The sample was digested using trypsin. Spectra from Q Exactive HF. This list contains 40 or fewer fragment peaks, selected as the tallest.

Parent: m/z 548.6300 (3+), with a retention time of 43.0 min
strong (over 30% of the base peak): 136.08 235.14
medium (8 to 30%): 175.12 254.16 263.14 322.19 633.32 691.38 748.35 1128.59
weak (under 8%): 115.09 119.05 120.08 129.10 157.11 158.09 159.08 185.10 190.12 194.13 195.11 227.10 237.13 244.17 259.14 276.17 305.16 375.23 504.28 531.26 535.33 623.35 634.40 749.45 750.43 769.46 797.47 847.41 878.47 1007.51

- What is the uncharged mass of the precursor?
  With 1.00728 as the proton mass, (m/z − 1.00728) × 3 = 1642.868 Da.

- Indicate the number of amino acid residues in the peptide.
  It contains 14 residues.

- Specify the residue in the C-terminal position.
  R, arginine.

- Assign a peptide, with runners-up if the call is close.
  YVPRPLAVDEEVTR (99%)

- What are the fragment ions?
  136.08: imm(Y); 235.14: a2; 254.16: int(PR); 175.12: y1; 1128.59: y10; 691.38: y12++; 748.35: y6; 633.32: y5; 263.14: b2; 375.23: y3; 504.28: y4; 535.33: int(PRPLA); 797.47: b7; 276.17: y2; 634.40: int(PRPLAV); 158.09: y1-NH3; 259.14: y2-NH3; 847.41: y7; 157.11: y1-H2O

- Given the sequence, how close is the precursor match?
  Computed m/z 548.6299, giving +0.2 ppm error.